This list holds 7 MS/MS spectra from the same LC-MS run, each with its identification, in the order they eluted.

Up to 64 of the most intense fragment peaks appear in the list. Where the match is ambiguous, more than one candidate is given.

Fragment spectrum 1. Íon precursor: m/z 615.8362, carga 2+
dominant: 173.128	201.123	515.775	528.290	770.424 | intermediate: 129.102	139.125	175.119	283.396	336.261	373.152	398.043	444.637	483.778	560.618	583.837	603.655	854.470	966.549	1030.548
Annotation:
- 175.119: y1
- 528.290: y4
- 770.424: y6
- 1030.548: y8
- 515.775: y8²⁺
- 201.123: b2
- 966.549: y8-CH4SO
- 483.778: y8-CH4SO²⁺
- 173.128: a2
- 583.837: precursor-CH4SO²⁺
First choice: TVLM(+15.99)NKPQQR
Estimated confidence: probable

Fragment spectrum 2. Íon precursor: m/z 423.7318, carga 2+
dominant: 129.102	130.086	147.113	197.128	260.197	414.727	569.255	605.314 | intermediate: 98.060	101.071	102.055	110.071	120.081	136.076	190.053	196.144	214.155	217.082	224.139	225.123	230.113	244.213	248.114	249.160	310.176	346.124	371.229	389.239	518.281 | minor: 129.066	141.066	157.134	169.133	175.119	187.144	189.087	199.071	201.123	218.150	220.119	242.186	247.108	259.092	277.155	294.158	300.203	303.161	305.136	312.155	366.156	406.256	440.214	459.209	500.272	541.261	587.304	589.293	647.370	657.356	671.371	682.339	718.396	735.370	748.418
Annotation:
- 147.113: y1
- 260.197: y2
- 389.239: y3
- 518.281: y4
- 605.314: y5
- 303.161: y5²⁺
- 718.396: y6
- 129.102: y1-H2O
- 130.086: y1-NH3
- 242.186: y2-H2O
- 371.229: y3-H2O
- 500.272: y4-H2O
- 587.304: y5-H2O
- 294.158: y5-H2O²⁺
- 224.139: b2-H2O
- 225.123: b2-NH3
- 312.155: b3-NH3
- 440.214: b4-H2O
- 569.255: b5-H2O
- 682.339: b6-H2O
- 101.071: a1
- 214.155: a2
- 414.727: precursor-H2O²⁺
- 189.087: int. SE-CO
- 199.071: int. SE-H2O
- 201.123: int. LS
- 217.082: int. SE
- 259.092: int. EE
- 346.124: int. SEE
- 459.209: int. LSEE
- 102.055: imm E
First choice: QLSEEIK
Estimated confidence: confident

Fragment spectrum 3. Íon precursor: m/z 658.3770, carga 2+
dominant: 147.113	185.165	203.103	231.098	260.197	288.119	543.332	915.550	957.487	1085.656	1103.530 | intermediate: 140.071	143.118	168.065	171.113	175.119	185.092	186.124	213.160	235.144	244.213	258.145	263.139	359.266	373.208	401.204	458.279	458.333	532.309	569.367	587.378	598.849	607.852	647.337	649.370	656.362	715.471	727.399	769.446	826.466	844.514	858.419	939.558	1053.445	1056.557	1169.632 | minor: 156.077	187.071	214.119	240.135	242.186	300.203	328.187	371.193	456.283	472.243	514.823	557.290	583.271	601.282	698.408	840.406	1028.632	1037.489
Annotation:
- 147.113: y1
- 260.197: y2
- 359.266: y3
- 458.333: y4
- 587.378: y5
- 715.471: y6
- 844.514: y7
- 915.550: y8
- 458.279: y8²⁺
- 1028.632: y9
- 514.823: y9²⁺
- 1085.656: y10
- 543.332: y10²⁺
- 607.852: y11²⁺
- 231.098: b2
- 288.119: b3
- 401.204: b4
- 472.243: b5
- 601.282: b6
- 858.419: b8
- 957.487: b9
- 1056.557: b10
- 1169.632: b11
- 242.186: y2-H2O
- 569.367: y5-H2O
- 598.849: y11-H2O²⁺
- 583.271: b6-H2O
- 840.406: b8-H2O
- 203.103: a2
- 373.208: a4
- 649.370: precursor-H2O²⁺
- 143.118: int. GL-CO
- 171.113: int. GL
- 185.165: int. VL-CO
- 187.071: int. EG
- 213.160: int. VL
- 240.135: int. EK-H2O
- 258.145: int. EK
- 328.187: int. EVV
- 371.193: int. EGLA
- 456.283: int. KEVV
First choice: TEGLAEKEVVLK
Estimated confidence: confident

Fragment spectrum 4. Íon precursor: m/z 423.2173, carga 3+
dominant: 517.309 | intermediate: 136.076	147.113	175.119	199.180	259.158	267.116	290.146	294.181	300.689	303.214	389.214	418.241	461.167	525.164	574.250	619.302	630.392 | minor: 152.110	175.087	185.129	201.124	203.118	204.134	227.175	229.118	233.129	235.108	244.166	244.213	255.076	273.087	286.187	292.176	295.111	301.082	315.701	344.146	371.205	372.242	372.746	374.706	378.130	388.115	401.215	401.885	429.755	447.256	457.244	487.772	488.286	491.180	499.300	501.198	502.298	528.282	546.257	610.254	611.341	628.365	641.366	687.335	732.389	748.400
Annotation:
- 147.113: y1
- 303.214: y2
- 152.110: y2²⁺
- 418.241: y3
- 517.309: y4
- 259.158: y4²⁺
- 630.392: y5
- 315.701: y5²⁺
- 372.242: y6²⁺
- 429.755: y7²⁺
- 295.111: b2
- 525.164: b4
- 286.187: y2-NH3
- 401.215: y3-NH3
- 499.300: y4-H2O
- 461.167: b4-CH4SO
- 574.250: b5-CH4SO
- 687.335: b6-CH4SO
- 267.116: a2
- 401.885: precursor-CH4SO³⁺
- 199.180: int. LI-CO
- 201.124: int. DL-CO
- 227.175: int. LI
- 229.118: int. DL
- 344.146: int. DDL
- 371.205: int. VDR
- 378.130: int. FDD
First choice: M(+15.99)FDDLIVDRK
Estimated confidence: confident

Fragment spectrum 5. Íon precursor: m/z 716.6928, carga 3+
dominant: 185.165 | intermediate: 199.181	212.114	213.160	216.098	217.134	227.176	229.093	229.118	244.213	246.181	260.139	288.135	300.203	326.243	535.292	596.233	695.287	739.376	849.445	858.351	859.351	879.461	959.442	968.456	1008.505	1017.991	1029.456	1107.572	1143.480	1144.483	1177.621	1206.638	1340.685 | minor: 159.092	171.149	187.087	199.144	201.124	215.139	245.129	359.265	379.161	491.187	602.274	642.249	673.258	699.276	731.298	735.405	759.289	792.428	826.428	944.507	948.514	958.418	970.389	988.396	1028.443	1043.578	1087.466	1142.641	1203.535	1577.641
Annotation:
- 246.181: y2
- 359.265: y3
- 735.405: y6
- 849.445: y7
- 948.514: y8
- 1177.621: y10
- 1340.685: y11
- 739.376: y12²⁺
- 968.456: y16²⁺
- 1017.991: y17²⁺
- 213.160: b2
- 185.165: a2
- 491.187: int. NNFD
First choice: IVEEAEHYTQVNNFDIVK
Estimated confidence: confident
Probably mixed in: LIVVESGLSQM(+15.99)IK, charge 2, m/z 716.91; its peaks: b2 227.176, b3 326.243, y4 535.292, y7 792.428, y8 879.461, y9 1008.505, y10 1107.572, y11 1206.638

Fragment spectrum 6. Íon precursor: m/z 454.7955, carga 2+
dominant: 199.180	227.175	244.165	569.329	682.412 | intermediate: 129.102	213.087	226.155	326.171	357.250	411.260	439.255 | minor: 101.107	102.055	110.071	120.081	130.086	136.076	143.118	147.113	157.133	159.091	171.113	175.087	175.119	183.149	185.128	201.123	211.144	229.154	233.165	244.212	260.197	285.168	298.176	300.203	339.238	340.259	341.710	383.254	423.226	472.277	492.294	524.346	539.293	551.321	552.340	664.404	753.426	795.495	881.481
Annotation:
- 147.113: y1
- 244.165: y2
- 357.250: y3
- 472.277: y4
- 569.329: y5
- 285.168: y5²⁺
- 682.412: y6
- 341.710: y6²⁺
- 795.495: y7
- 227.175: b2
- 340.259: b3
- 552.340: b5
- 129.102: y1-H2O
- 130.086: y1-NH3
- 226.155: y2-H2O
- 339.238: y3-H2O
- 551.321: y5-H2O
- 664.404: y6-H2O
- 199.180: a2
- 524.346: a5
- 183.149: int. IP-CO
- 211.144: int. IP
- 213.087: int. PD
- 326.171: int. IPD
- 423.226: int. PDIP
- 439.255: int. IIPD
- 101.107: imm K
First choice: IIIPDIPK
Estimated confidence: confident

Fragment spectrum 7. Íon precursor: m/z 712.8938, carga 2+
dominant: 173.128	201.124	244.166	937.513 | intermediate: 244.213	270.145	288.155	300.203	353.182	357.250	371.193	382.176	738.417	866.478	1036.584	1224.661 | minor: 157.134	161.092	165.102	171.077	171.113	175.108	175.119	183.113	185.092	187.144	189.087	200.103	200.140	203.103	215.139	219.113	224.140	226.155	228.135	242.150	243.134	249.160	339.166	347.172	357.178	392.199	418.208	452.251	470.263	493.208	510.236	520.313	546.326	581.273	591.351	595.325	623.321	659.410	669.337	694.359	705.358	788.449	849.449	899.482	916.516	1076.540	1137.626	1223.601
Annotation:
- 244.166: y2
- 357.250: y3
- 520.313: y4
- 591.351: y5
- 738.417: y6
- 866.478: y7
- 937.513: y8
- 1036.584: y9
- 1137.626: y10
- 1224.661: y11
- 201.124: b2
- 288.155: b3
- 226.155: y2-H2O
- 849.449: y7-NH3
- 183.113: b2-H2O
- 270.145: b3-H2O
- 371.193: b4-H2O
- 470.263: b5-H2O
- 173.128: a2
- 161.092: int. ST-CO
- 171.077: int. ST-H2O
- 171.113: int. VA
- 189.087: int. ST
- 200.103: int. AQ
- 219.113: int. FA
- 347.172: int. AQF
- 382.176: int. FAY
- 418.208: int. AQFA
- 510.236: int. QFAY
First choice: SLSTVAQFAYLPK
Estimated confidence: confident
Probably mixed in: TTFC(+57.02)QEIANTLK, charge 2, m/z 713.36; its peaks: b2 203.103, y5 546.326, y6 659.410, y7 788.449, y9 1076.540, y10 1223.601

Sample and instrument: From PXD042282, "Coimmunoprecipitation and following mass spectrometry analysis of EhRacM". Material from Entamoeba histolytica HM-1:IMSS was analysed. Enzyme used for proteolysis: trypsin. The instrument used was Orbitrap Fusion Lumos.